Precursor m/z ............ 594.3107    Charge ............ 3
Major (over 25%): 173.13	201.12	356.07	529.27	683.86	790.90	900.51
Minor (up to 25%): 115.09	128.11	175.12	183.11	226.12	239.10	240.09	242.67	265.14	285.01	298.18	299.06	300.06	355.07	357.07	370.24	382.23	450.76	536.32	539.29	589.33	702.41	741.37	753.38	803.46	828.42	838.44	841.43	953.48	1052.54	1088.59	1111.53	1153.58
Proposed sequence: VTVDVRPADLADPQER
Assignment confidence: 99%
Monoisotopic mass: 1779.9115 Da
Matched intensity: 53%
Bonds covered: 8 of 15
Annotation: y1 (175.12) | y4 (529.27) | y4^2 (265.14) | y7 (828.42) | y10 (1111.53) | y12^2 (683.86) | y13^2 (741.37) | y14^2 (790.90) | y15^2 (841.43) | b2 (201.12) | b2-18 (183.11) | a2 (173.13) | internal-PQ (226.12)

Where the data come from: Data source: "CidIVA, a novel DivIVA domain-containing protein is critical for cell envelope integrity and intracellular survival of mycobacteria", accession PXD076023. The sample: organism: Mycobacterium smegmatis; material: cell lysate immunoprecipitate; treatment: anti-FLAG pull-down; time: 12 h growth. Protein digestion was performed with trypsin. Spectra were recorded on orbitrap using HCD fragmentation.